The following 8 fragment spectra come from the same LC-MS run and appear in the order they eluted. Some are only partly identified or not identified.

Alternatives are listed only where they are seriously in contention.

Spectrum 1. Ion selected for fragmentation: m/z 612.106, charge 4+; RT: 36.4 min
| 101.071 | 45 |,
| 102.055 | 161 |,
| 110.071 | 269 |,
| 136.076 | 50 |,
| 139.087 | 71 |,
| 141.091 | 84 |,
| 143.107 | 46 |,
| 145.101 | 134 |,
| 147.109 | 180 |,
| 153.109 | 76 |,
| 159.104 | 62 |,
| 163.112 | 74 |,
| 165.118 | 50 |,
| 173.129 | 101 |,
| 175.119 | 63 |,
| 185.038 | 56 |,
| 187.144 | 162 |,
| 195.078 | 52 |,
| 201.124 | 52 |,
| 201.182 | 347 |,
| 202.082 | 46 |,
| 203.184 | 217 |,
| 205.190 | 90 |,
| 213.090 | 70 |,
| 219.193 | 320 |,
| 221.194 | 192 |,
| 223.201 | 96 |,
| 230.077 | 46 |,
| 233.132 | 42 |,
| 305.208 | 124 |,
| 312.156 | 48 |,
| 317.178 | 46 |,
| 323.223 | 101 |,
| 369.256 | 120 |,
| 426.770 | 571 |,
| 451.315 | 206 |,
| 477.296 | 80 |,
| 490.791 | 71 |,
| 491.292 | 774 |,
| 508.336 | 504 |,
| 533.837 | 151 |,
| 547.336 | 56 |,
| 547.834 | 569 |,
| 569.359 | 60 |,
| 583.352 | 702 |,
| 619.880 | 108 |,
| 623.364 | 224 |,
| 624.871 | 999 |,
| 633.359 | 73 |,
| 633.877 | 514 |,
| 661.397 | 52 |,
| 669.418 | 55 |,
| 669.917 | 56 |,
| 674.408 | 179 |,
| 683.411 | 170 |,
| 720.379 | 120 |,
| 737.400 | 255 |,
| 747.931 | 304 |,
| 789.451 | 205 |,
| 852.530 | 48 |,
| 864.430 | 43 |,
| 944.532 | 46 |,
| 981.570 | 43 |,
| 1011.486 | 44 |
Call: (itraq8)-K(itraq8)DEIATVETINN(deam)GK(itraq8) (prob. 0.90)
Elemental formula: C85[13C]21H181N26[15N]3O35 | Calculated mass: 2444.3890 Da | Share of listed intensity explained: 64% | Protein: 4-trimethylaminobutyraldehyde dehydrogenase (ALDH9A1, A0A8C2QRR7) | Residues the ladder does not order: T9-I10
What each peak is:
ion	m/z
immonium E	102.06
TV-CO internal	173.13
TV internal	201.12
NN(deam)-CO internal	202.08
NN(deam) internal	230.08
tag ion	305.21
b1 2+	369.26
b2 2+	426.77
y1	451.32
b3 2+	491.29
y2	508.34
b4 2+	547.83
b5 2+	583.35
y3	623.36
b6-H2O 2+	624.87
b6 2+	633.88
b7-H2O 2+	674.41
b7 2+	683.41
y4-NH3	720.38
y4	737.40
b8 2+	747.93
b9-H2O 2+	789.45
b2	852.53
b3	981.57

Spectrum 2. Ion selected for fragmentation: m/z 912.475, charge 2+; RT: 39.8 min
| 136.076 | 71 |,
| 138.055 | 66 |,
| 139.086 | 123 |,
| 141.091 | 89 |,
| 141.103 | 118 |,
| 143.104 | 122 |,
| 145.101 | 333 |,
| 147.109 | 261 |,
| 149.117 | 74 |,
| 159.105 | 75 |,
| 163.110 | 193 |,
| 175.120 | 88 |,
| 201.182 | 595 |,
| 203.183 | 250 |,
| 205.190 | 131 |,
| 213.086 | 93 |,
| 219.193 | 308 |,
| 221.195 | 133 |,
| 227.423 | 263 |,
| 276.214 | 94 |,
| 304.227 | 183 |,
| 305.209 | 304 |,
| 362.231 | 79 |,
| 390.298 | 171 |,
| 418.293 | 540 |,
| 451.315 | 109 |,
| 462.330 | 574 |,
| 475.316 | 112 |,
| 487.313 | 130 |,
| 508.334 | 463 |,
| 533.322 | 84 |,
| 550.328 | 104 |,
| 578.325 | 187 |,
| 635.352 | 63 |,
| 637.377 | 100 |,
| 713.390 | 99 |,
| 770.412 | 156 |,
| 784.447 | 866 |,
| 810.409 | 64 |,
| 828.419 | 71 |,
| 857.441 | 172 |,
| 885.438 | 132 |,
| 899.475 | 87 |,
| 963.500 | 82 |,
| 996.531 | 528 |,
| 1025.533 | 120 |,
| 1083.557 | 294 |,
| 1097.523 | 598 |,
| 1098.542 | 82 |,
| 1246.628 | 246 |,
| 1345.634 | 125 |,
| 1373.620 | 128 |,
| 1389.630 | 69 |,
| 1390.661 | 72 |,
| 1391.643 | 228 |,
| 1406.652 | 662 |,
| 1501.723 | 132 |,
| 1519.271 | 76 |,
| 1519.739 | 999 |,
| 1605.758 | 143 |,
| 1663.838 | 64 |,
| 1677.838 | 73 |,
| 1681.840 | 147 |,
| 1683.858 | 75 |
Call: (itraq8)-IC(cam)YSPDFE(cam)K(itraq8) (prob. 0.75) / another sequence or form (prob. 0.25)
What each peak is:
ion	m/z
immonium Y	136.08
tag ion	305.21
a1	390.30
b1	418.29
y1	451.32
a2	550.33
b2	578.33
y2	637.38
a3	713.39
y3	784.45
b4-H2O	810.41
b4	828.42
y4	899.48
y5	996.53
y6	1083.56
y7	1246.63
a8	1345.63
b8	1373.62
y8-NH3	1389.63
y8	1406.65

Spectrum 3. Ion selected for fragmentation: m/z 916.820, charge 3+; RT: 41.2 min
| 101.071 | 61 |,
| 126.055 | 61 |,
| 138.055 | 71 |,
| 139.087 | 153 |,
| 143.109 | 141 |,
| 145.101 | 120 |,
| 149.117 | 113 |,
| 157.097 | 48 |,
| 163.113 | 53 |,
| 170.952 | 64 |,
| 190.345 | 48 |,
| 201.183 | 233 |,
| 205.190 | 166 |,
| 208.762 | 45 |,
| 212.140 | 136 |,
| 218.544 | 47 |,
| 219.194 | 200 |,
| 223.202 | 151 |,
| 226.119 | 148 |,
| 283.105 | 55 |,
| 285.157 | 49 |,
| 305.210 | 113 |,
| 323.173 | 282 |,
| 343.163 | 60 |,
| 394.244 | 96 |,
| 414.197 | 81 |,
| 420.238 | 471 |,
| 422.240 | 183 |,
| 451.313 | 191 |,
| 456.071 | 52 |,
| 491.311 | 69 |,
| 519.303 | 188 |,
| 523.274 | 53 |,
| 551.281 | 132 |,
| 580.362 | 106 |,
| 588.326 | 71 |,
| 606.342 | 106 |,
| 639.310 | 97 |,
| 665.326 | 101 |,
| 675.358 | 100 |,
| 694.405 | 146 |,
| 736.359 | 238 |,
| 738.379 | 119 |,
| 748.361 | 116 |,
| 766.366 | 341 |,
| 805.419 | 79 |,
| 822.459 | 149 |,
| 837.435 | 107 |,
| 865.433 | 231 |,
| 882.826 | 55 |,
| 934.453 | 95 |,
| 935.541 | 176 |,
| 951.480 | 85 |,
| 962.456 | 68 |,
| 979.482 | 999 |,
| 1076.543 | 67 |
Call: (itraq8)-DVSC(cam)VNPPQVENAIVQNQ(deam)K(itraq8) (prob. 0.75) / (itraq8)-DVSC(cam)VNPPQVENAIVQN(deam)QK(itraq8) (prob. 0.20)
The site of the modification is ambiguous.
Protein: Complement factor H (CFH, A0A452FF76)
What each peak is, assuming the first:
ion	m/z
immonium Q	101.07
PQ internal	226.12
tag ion	305.21
VENA internal	414.20
b1	420.24
PPQV internal	422.24
y1	451.31
a2	491.31
b2	519.30
PPQVE internal	551.28
y2	580.36
b3-H2O	588.33
b3	606.34
PQVENA internal	639.31
PPQVEN internal	665.33
y3	694.41
b4-H2O	748.36
b4	766.37
y4	822.46
a5	837.44
b5	865.43
a6	951.48
b6-NH3	962.46
b6	979.48
b7	1076.54

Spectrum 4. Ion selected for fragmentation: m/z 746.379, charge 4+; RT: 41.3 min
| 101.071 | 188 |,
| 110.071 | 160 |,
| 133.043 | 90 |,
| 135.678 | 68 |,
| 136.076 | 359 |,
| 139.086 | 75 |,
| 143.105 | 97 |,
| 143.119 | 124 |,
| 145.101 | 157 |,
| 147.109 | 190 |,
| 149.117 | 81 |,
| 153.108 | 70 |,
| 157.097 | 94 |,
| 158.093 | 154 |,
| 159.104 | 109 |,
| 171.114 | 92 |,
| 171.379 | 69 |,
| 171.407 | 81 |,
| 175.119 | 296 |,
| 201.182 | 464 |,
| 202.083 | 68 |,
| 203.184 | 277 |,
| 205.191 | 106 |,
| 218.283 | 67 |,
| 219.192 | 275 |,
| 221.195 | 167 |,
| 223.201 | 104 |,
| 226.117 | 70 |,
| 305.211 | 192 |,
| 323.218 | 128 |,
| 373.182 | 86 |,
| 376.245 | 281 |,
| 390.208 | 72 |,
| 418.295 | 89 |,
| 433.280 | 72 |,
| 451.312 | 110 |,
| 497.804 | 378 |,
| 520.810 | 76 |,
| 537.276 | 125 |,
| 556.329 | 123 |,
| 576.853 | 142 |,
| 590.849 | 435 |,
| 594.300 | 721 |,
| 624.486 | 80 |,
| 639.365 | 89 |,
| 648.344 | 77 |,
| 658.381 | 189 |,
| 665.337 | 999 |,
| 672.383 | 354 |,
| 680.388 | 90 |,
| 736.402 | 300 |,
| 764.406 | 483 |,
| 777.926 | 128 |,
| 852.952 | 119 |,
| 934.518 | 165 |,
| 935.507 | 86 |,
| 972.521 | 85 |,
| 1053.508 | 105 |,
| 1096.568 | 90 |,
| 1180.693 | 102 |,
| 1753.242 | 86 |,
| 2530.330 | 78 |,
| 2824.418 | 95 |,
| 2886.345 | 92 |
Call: (itraq8)-AGK(itraq8)EWYQTC(cam)SNN(deam)GLVAGFQSR (prob. 0.75) / (itraq8)-AGK(itraq8)EWYQTC(cam)SN(deam)NGLVAGFQSR (prob. 0.10) / another sequence or form (prob. 0.15)
Protein: Dermatopontin (DPT, A0A452ELL8)
What each peak is, assuming the first:
ion	m/z
immonium Q	101.07
immonium C(cam)	133.04
immonium Y	136.08
GL-CO internal	143.12
y1-NH3	158.09
GL internal	171.11
y1	175.12
SN internal	202.08
tag ion	305.21
y3-NH3	373.18
b1	376.25
y3	390.21
b2	433.28
b4 2+	497.80
y4	537.28
b5 2+	590.85
y5	594.30
y6	665.34
b6 2+	672.38
b7 2+	736.40
y7	764.41
b8-H2O 2+	777.93
y9	934.52
b13 2+	1053.51
b5	1180.69

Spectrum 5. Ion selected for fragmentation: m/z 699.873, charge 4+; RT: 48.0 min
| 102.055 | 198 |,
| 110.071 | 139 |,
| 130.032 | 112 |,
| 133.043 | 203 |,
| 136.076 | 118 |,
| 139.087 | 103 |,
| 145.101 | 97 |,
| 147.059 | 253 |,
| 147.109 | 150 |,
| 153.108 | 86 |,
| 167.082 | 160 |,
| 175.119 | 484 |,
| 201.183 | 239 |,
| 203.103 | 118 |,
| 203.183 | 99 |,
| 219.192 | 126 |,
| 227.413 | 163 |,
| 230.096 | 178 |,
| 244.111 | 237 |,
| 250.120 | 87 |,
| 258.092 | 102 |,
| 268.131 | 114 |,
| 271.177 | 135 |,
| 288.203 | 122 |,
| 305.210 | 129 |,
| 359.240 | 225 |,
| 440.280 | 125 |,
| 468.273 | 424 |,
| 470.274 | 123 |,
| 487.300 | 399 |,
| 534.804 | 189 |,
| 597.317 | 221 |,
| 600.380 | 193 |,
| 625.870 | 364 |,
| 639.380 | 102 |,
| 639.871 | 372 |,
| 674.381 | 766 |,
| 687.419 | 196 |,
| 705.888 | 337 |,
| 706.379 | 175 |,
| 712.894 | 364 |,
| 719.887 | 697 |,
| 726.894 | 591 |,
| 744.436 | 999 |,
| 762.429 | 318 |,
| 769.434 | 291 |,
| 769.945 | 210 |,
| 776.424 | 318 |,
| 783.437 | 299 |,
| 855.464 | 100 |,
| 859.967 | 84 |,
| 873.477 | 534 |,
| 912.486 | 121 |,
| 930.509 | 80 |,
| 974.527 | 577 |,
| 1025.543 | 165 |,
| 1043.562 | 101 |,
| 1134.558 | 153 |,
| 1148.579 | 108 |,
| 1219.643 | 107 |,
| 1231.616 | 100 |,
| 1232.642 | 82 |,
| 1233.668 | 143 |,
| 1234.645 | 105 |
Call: (itraq8)-YETTIRPIC(pam)LPC(cam)TEGSIQALR (prob. 0.90)
Elemental formula: C114[13C]7H202N33[15N]O37S2 | Calculated mass: 2795.4617 Da | Share of listed intensity explained: 50% | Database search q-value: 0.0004 | Residues the ladder does not order: T3-R6, P7-I8
What each peak is:
ion	m/z
immonium E	102.06
immonium C(cam)	133.04
immonium Y	136.08
y1	175.12
TT internal	203.10
PC(cam)-CO internal	230.10
PC(cam) internal	258.09
y2-NH3	271.18
y2	288.20
y3	359.24
a1	440.28
b1	468.27
y4-NH3	470.27
y4	487.30
b6 2+	534.80
b2	597.32
y5	600.38
b8 2+	639.87
y6	687.42
b9 2+	726.89
y7	744.44
b10 2+	783.44
y8-H2O	855.46
y8	873.48
y9	974.53
y10	1134.56
y11	1231.62

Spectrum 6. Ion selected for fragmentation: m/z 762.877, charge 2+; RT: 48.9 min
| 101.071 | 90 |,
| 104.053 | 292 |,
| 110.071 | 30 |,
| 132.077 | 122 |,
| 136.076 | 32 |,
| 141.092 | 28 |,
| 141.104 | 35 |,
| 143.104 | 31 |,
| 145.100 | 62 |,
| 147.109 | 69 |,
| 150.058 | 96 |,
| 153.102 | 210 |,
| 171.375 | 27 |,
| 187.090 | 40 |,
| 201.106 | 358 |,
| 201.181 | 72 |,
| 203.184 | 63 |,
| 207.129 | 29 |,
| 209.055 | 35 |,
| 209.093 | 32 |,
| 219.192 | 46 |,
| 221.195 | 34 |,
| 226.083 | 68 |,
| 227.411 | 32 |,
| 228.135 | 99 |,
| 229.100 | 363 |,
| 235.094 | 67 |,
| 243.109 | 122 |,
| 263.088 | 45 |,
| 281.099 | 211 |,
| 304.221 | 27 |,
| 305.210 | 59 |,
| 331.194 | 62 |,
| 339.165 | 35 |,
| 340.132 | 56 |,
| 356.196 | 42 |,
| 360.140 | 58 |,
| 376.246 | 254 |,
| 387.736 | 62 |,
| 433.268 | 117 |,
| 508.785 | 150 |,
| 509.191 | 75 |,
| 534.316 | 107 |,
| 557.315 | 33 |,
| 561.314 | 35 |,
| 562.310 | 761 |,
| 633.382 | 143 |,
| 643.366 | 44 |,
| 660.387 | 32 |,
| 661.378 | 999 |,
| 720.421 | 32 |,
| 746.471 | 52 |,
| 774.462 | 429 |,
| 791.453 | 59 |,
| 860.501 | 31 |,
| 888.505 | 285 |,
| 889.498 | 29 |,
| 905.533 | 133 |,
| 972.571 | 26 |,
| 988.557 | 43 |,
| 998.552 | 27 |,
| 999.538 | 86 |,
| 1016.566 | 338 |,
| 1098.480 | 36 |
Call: (itraq8)-AGEVINQPMMM (prob. 0.99)
Elemental formula: C57[13C]7H109N16[15N]O19S3 | Calculated mass: 1523.7453 Da | Share of listed intensity explained: 73% | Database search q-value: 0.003 | Termini: one end was not made by the enzyme | Residues the ladder does not order: P8-M9
What each peak is:
ion	m/z
immonium Q	101.07
immonium M	104.05
y1	150.06
PM-CO internal	201.11
IN internal	228.14
PM internal	229.10
NQ internal	243.11
y2-H2O	263.09
y2	281.10
tag ion	305.21
PMM internal	360.14
b1	376.25
b2	433.27
y4	509.19
a3	534.32
b3	562.31
a4	633.38
b4-H2O	643.37
b4	661.38
a5	746.47
b5	774.46
b6	888.51
b7-H2O	998.55
b7-NH3	999.54
b7	1016.57

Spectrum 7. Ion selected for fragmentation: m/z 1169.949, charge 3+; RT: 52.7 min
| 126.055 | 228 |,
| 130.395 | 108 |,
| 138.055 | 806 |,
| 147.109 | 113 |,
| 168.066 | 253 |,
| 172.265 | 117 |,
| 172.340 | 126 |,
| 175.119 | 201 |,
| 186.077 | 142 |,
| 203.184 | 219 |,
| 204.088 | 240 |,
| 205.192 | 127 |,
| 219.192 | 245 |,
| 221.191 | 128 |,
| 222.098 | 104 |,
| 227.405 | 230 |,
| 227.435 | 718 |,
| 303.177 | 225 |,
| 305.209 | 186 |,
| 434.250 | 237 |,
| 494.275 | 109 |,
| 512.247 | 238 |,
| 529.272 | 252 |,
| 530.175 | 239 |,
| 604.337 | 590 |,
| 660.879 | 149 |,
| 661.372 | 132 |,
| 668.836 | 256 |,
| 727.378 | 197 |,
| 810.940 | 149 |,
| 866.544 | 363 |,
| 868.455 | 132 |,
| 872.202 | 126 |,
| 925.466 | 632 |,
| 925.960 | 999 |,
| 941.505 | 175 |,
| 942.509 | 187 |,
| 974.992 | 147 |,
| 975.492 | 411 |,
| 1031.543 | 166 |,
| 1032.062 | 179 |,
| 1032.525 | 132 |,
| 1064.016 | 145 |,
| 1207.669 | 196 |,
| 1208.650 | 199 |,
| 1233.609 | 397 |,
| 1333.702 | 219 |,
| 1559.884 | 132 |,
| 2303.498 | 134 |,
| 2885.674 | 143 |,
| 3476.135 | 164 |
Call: (itraq8)-EK(itraq8)PEDLPSDDDVLIVYELTPTPEQR via the M+1 peak (prob. 0.99)
Elemental formula: C141[13C]14H248N36[15N]2O53 | Calculated mass: 3505.8289 Da | Share of listed intensity explained: 50% | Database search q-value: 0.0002 | Protein: E3 SUMO-protein ligase RanBP2 (RANBP2, A0A452EEB3) | Residues the ladder does not order: P3-D5, P7-D11, I14-V15, Y16-E17, L18-T19, P20-T21, P22-E23
What each peak is:
ion	m/z
y1	175.12
y2	303.18
tag ion	305.21
b1	434.25
y4-NH3	512.25
y4	529.27
PSDDD internal	530.18
b5 2+	604.34
b6 2+	660.88
y6	727.38
b2	866.54
b11 2+	925.47
b11 2+ M+1	925.96
y8	941.51
y8 M+1	942.51
b12 2+	974.99
b12 2+ M+1	975.49
b13 2+	1031.54
b5	1207.67
y10	1233.61

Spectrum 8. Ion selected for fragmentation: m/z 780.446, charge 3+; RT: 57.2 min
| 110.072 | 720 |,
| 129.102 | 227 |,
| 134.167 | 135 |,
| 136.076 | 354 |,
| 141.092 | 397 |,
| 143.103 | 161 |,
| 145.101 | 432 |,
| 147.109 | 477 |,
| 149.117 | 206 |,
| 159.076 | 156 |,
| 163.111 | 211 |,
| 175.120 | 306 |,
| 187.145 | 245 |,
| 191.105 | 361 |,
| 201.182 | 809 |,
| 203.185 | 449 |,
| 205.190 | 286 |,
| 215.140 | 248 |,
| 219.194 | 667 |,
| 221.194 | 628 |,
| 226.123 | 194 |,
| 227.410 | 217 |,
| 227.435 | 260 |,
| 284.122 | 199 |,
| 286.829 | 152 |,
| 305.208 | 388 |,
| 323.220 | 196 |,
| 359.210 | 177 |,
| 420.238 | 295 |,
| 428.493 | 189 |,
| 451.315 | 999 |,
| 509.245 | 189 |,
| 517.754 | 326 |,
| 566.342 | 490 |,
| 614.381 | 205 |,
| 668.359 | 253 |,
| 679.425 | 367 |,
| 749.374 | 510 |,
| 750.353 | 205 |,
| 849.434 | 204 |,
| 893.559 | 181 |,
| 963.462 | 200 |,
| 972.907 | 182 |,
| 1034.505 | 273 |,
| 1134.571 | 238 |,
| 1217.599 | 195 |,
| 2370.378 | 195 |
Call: (itraq8)-DN(deam)SQVNAVTVLTLLDK(itraq8) (prob. 0.70) / (itraq8)-DNSQVN(deam)AVTVLTLLDK(itraq8) (prob. 0.15) / (itraq8)-DNSQ(deam)VNAVTVLTLLDK(itraq8) (prob. 0.05)
The site of the modification is ambiguous.
Protein: Caveolae associated protein 2 (CAVIN2, A0A452FAV0)
What each peak is, assuming the first:
ion	m/z
b1	420.24
y1	451.32
y2	566.34
y3	679.43
b4	750.35
y5	893.56
b6	963.46
b7	1034.51
b9-NH3	1217.60

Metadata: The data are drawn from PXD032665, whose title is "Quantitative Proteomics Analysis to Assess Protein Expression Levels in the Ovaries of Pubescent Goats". Organism: Capra hircus. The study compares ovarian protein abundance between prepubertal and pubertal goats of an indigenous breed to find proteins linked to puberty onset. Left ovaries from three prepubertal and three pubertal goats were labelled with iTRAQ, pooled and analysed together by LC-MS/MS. Sample details: strain: Anhui white goat; material: ovary; itraq mix: prepubertal and pubertal ovaries. Proteolysis: trypsin. The mass spectrometer was Q Exactive HF.